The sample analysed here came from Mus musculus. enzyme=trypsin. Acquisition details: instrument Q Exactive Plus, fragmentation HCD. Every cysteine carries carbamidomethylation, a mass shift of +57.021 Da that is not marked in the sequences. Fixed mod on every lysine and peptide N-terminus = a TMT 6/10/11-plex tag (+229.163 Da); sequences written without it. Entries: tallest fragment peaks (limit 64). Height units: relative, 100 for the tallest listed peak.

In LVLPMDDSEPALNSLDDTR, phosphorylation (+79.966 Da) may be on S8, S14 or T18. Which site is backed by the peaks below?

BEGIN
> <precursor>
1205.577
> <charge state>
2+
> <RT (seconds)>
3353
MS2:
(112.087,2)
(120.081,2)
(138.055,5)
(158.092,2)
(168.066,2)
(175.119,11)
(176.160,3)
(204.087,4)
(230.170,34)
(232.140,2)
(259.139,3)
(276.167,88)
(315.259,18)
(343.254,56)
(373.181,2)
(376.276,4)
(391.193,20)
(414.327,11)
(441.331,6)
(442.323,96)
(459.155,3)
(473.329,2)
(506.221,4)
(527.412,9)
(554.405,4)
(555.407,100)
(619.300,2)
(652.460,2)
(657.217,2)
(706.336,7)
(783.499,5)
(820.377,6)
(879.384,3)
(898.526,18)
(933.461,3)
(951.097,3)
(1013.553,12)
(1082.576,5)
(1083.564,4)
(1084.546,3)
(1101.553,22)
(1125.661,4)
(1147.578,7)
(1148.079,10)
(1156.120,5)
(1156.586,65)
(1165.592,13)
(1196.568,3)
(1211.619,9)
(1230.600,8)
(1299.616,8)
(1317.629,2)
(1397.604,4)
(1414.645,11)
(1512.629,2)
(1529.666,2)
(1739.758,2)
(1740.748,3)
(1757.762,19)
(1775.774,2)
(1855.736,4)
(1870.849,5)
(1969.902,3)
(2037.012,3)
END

With the modification on S8 there is a fit to y6 at 706.336, y10 at 1101.553 and y11 at 1230.600; with it on S14 there is not. Localization to S8 is in line with y2 at 276.167, y3 at 391.193 and y10 at 1101.553; localization to T18 is not. The modification resides on S8; written in full, LVLPMDDS[Phospho]EPALNSLDDTR.

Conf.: very strong, 99%
Fragment annotation: 112.087 [immonium R-NH3], 158.092 [y1-NH3], 175.119 [y1], 230.170 [whole tag], 259.139 [y2-NH3], 276.167 [y2], 315.259 [a1], 343.254 [b1], 373.181 [y3-H2O], 391.193 [y3], 414.327 [a2], 442.323 [b2], 459.155 [internal-PMDD], 506.221 [y4], 527.412 [a3], 555.407 [b3], 619.300 [y5], 652.460 [b4], 706.336 [y6], 783.499 [b5], 820.377 [y7], 879.384 [y16-H3PO4 2+], 898.526 [b6], 933.461 [y8], 1013.553 [b7], 1082.576 [b8-H3PO4], 1101.553 [y10], 1156.586 [prec-H3PO4 2+], 1196.568 [prec-H2O 2+], 1211.619 [b9-H3PO4], 1230.600 [y11], 1299.616 [y12-H3PO4], 1397.604 [y12], 1414.645 [y13-H3PO4], 1512.629 [y13], 1529.666 [y14-H3PO4], 1757.762 [y16-H3PO4], 1855.736 [y16], 1870.849 [y17-H3PO4], 1969.902 [y18-H3PO4], 2037.012 [b17-H3PO4]